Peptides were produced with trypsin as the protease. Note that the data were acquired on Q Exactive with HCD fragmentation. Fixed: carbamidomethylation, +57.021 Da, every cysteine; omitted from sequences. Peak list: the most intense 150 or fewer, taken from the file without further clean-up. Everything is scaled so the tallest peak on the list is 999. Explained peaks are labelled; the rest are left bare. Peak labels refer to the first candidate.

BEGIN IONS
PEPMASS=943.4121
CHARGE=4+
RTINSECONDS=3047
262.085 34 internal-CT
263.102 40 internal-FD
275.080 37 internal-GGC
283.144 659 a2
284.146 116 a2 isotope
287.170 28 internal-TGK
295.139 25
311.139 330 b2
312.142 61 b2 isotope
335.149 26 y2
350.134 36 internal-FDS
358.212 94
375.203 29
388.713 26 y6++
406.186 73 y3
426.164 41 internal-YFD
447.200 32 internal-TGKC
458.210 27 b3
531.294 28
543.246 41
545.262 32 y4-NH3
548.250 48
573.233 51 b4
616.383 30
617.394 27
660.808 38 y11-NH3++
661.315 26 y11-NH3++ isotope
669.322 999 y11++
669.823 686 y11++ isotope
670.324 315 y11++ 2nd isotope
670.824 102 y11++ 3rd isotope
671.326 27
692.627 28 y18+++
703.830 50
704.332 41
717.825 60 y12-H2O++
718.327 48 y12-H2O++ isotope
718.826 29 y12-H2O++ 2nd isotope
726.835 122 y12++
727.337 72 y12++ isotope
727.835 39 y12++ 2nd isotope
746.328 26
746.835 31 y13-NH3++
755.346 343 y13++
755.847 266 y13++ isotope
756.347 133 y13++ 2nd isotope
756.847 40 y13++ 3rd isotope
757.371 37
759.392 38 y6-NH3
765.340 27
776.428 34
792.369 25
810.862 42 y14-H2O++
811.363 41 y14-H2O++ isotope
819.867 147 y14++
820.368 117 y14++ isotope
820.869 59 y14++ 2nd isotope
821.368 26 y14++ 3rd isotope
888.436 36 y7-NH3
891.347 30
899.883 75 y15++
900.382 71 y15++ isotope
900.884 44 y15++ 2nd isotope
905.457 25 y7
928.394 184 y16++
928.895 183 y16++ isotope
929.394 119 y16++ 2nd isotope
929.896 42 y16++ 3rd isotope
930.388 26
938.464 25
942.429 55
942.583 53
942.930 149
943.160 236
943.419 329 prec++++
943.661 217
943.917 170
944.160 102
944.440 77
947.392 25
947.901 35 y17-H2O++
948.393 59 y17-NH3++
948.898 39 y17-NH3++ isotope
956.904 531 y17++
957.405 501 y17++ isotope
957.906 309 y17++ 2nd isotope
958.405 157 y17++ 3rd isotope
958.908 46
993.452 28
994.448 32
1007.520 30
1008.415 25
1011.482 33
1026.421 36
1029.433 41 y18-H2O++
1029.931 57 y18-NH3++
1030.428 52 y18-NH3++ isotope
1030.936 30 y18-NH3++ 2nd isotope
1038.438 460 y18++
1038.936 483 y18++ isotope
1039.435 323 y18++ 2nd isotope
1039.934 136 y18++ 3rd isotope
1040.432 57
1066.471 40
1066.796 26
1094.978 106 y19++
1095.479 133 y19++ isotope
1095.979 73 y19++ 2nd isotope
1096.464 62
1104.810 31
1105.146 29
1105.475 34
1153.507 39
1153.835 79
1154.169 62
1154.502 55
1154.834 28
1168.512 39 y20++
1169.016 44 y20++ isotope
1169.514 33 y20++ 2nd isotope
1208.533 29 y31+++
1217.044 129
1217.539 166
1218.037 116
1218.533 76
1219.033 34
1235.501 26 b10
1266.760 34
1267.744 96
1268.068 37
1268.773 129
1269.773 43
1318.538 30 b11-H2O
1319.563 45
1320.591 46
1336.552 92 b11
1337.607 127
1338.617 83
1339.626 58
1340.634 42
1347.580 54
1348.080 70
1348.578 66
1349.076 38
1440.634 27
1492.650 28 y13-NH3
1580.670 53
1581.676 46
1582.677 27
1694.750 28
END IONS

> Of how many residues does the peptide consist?
Residue count: 32.

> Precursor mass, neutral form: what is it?
Neutral mass = 4 × (m/z − 1.00728) = 3769.619 Da.

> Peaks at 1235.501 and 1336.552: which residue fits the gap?
With a residue mass of 101.048, threonine (T) matches the gap of 101.051.

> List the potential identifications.
FYFDSETGKCTVFIYGGCEGN[+0.9840]GNNFETLRACR
How sure: firm, 99%

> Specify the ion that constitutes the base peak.
The peak at m/z 669.322 is assigned to y11++, which represents the last 11 residues (GNNFETLRACR), charge 2+.

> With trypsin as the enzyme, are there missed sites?
2, after K9 and R29.